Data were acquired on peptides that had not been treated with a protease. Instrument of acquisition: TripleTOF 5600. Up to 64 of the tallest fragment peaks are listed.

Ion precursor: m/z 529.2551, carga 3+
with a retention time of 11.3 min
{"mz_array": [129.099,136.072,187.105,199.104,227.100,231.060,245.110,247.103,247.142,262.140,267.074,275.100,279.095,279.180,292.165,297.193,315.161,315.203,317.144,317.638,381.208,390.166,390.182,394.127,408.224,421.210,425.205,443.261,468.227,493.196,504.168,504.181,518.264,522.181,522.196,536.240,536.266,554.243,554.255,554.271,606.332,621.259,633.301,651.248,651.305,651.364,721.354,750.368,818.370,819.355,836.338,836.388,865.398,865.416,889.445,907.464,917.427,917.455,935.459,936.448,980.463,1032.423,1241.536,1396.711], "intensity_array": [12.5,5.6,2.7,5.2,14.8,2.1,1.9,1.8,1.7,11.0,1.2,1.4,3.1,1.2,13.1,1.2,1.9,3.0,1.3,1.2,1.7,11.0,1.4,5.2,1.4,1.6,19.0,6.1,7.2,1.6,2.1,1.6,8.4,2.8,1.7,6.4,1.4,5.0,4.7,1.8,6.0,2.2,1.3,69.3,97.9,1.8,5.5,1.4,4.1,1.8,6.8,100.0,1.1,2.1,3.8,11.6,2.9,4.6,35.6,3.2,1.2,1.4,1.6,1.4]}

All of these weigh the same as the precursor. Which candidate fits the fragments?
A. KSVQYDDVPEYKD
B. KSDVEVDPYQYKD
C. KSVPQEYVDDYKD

A
Count the b and y ions that match: 13 for A, 2 for B and 3 for C.

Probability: 99%
Interpreted peaks:
internal SV 187.11
b2-NH3+ 199.10
internal PE 227.10
internal DD 231.06
y2-NH3+ 245.11
y2+ 262.14
internal YD 279.10
internal YK 292.17
b3-H2O+ 297.19
b3+ 315.20
y5-H2O++ 317.14
y5-NH3++ 317.64
internal PEY 390.17
internal YDD 394.13
internal EYK 421.21
y3+ 425.21
b4+ 443.26
b8++ 468.23
internal YDDV 493.20
internal PEYK 518.26
internal QYDD 522.18
y4-H2O+ 536.24
y4+ 554.24
b5+ 606.33
y5-H2O+ 633.30
y5+ 651.31
b6+ 721.35
y6+ 750.37
b7-H2O+ 818.37
b7-NH3+ 819.36
b7+ 836.39
y7+ 865.40
a8+ 907.46
b8-H2O+ 917.43
b8+ 935.46
b8+ isotope 936.45